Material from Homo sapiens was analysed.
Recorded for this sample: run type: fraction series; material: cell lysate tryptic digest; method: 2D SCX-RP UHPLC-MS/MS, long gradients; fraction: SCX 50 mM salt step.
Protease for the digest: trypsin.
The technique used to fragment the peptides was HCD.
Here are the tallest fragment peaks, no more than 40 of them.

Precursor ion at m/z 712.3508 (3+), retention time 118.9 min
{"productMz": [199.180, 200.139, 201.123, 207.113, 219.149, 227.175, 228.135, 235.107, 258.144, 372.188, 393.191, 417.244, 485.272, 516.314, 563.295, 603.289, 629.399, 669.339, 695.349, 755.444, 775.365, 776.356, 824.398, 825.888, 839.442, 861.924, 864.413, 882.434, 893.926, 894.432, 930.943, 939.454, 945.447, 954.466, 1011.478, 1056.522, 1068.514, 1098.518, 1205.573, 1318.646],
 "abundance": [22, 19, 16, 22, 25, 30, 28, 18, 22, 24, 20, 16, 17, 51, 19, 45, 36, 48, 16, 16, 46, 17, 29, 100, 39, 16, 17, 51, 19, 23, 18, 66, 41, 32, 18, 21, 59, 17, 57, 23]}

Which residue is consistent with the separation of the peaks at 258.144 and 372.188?
Subtraction gives 114.044, which matches the residue mass of asparagine (N) (114.043).

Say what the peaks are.
- 393.191: y3 +MSR
- 669.339: y5 +YI
- 839.442: y7 +GI
- 954.466: y8 +D
- 1068.514: y9 +N
- 1205.573: y10 +H
- 603.289: y10(2+)
- 1318.646: y11 +L
- 695.349: y12(2+) +A
- 775.365: y13(2+) +C[Carbamidomethyl]
- 825.888: y14(2+) +T
- 882.434: y15(2+) +L
- 939.454: y16(2+) +N
- 258.144: b3 +SGL
- 372.188: b4 +N
- 485.272: b5 +L
- 930.943: y16-NH3(2+)
- 200.139: internal LN-CO
- 228.135: internal LN

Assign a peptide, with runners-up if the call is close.
SGLNLTC[Carbamidomethyl]ALHNDGIYIMSR
Estimated confidence: near certain, 99%

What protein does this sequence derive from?
Kelch-like protein 42 (KLHL42, Q9P2K6), residues 438 to 456.

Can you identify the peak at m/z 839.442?
mz=839.442; ion=y7; description=the last 7 residues (GIYIMSR), charge 1+

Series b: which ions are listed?
b3, b4 and b5.